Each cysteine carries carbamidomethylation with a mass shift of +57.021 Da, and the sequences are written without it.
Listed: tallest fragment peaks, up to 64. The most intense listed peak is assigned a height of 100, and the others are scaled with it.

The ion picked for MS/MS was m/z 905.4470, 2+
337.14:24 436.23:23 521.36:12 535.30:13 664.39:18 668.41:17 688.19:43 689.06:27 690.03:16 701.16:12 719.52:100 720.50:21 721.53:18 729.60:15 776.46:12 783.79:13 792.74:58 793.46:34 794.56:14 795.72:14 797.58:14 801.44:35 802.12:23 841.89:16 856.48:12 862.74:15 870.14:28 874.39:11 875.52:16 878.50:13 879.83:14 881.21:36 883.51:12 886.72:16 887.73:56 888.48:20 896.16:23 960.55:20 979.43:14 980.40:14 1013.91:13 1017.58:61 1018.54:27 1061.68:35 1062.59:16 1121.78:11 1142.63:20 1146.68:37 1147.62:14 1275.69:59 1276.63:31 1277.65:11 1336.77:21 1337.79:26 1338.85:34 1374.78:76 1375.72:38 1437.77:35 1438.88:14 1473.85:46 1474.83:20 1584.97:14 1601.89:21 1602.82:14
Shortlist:
1. AHQVVEEGYEFFAKR - confident, 99%
Formula: C83H120N22O24
Theoretical neutral mass: 1808.8846 Da
Error: -2.8 ppm
Bonds covered: 11 of 14
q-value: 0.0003
From protein: Serine/threonine-protein phosphatase (CHLRE_06g292550v5, Q9XGU3)
Protein positions: 244-258
Taxon: Chlamydomonas reinhardtii
Neutral mass: 1808.879 Da
Annotation: 521.36 y4, 668.41 y5, 797.58 y6, 960.55 y7, 1017.58 y8, 1146.68 y9, 1275.69 y10, 1374.78 y11, 688.19 y11(2+), 1473.85 y12, 1601.89 y13, 801.44 y13(2+), 870.14 y14(2+), 337.14 b3, 436.23 b4, 535.30 b5, 664.39 b6, 793.46 b7, 1142.63 b10, 776.46 b7-NH3, 794.56 b7 13C, 1018.54 y8 13C, 1147.62 y9 13C, 1276.63 y10 13C, 1375.72 y11 13C, 1474.83 y12 13C, 1602.82 y13 13C

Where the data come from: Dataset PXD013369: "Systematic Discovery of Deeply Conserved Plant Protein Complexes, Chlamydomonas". The origin of the sample is Chlamydomonas reinhardtii. Experimental condition: run type: fraction series; strain: UTEX 2337 (cell wall-less); material: whole cells; extract: nuclear extract (CelLytic PN kit); method: size exclusion fractionation (BioSep-SEC-s4000), Orbitrap Fusion; fraction: 34. Peptides were generated by digestion with trypsin. Low-resolution MS/MS; allow 0.5 m/z on fragment masses.